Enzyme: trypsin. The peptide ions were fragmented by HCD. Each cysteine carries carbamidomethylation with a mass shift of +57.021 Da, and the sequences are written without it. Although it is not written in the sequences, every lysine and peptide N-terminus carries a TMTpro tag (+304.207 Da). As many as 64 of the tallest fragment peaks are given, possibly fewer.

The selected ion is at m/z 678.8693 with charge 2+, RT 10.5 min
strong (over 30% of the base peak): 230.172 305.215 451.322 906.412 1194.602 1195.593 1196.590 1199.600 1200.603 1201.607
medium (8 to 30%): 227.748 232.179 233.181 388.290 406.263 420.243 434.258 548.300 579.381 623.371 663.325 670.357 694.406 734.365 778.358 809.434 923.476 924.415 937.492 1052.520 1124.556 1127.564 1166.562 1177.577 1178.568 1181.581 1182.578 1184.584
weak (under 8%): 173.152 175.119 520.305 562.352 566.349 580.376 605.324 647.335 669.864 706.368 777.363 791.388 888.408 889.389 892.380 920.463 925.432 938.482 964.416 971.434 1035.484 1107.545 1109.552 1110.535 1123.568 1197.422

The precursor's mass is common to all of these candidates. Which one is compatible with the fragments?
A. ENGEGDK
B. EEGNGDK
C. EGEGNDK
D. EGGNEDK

Choice A, ENGEGDK.

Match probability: 99%
Peak assignments: 451.322 y1 | 566.349 y2 | 623.371 y3 | 809.434 y5 | 923.476 y6 | 434.258 b1 | 548.300 b2 | 605.324 b3 | 734.365 b4 | 791.388 b5 | 906.412 b6 | 888.408 b6-H2O | 889.389 b6-NH3 | 406.263 a1 | 520.305 a2 | 706.368 a4 | 669.864 prec-H2O(2+) | 670.357 prec-NH3(2+) | 305.215 intact tag